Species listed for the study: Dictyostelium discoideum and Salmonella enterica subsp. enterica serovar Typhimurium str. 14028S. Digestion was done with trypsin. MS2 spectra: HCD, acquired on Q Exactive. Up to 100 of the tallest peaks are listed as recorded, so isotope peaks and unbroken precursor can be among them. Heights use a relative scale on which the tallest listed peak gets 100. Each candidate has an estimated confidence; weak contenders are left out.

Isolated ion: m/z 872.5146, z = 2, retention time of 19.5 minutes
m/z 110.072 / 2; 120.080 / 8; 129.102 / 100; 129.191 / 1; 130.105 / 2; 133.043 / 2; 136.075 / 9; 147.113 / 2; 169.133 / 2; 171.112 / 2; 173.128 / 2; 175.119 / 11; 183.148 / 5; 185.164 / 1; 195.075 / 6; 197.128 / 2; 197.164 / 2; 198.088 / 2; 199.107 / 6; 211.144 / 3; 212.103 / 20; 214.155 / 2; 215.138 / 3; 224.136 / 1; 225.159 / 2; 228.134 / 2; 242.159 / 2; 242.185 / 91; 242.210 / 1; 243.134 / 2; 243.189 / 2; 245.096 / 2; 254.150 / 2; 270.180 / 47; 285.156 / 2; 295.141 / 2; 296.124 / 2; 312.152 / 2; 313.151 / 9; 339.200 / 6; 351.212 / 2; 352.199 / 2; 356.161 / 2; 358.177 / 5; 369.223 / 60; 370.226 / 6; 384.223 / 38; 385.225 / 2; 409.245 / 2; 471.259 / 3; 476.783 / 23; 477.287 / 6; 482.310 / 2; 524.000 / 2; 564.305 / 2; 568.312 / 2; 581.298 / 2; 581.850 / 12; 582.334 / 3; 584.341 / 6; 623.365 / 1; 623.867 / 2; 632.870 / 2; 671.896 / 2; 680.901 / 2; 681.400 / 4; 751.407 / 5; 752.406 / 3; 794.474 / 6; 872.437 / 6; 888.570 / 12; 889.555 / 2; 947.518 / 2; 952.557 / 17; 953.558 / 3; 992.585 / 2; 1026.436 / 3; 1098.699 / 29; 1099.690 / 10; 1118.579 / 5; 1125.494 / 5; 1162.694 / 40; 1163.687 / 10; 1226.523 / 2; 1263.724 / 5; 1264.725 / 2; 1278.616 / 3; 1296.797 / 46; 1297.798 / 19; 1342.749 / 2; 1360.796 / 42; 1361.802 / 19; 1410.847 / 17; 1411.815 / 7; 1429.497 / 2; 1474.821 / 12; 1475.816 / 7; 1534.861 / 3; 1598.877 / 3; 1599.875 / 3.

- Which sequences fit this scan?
  [Carbamidomethyl]-VLNPTPLPM[Oxidation]ILIPPR
Estimated probability: 85%

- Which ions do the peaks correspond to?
  129.102 a1 | 130.105 a1 M+1 | 171.112 PT-CO internal | 175.119 y1 | 183.148 PL-CO internal | 199.107 PT internal | 211.144 PL internal | 212.103 NP internal | 228.134 LN internal | 242.185 a2 | 243.189 a2 M+1 | 245.096 PM[Oxidation] internal | 270.180 b2 | 295.141 NPT-H2O internal | 313.151 NPT internal | 351.212 y3-H2O | 352.199 y3-NH3 | 358.177 LPM[Oxidation] internal | 369.223 y3 | 370.226 y3 M+1 | 384.223 b3 | 385.225 b3 M+1 | 409.245 PTPL internal | 471.259 LPM[Oxidation]I internal | 476.783 y8^2+ | 477.287 y8^2+ M+1 | 482.310 y4 | 564.305 b5-H2O | 568.312 PLPM[Oxidation]I internal | 581.850 y10^2+ | 584.341 PM[Oxidation]ILI internal | 623.365 y11-H2O^2+ | 623.867 y11-NH3^2+ | 671.896 y12-H2O^2+ | 680.901 y12^2+ | 681.400 PLPM[Oxidation]IL internal | 794.474 y14^2+ | 952.557 y8 | 953.558 y8 M+1 | 1098.699 y10-CH4SO | 1162.694 y10 | 1263.724 y11 | 1264.725 y11 M+1 | 1296.797 y12-CH4SO | 1297.798 y12-CH4SO M+1 | 1360.796 y12 | 1361.802 y12 M+1 | 1410.847 y13-CH4SO | 1474.821 y13 | 1475.816 y13 M+1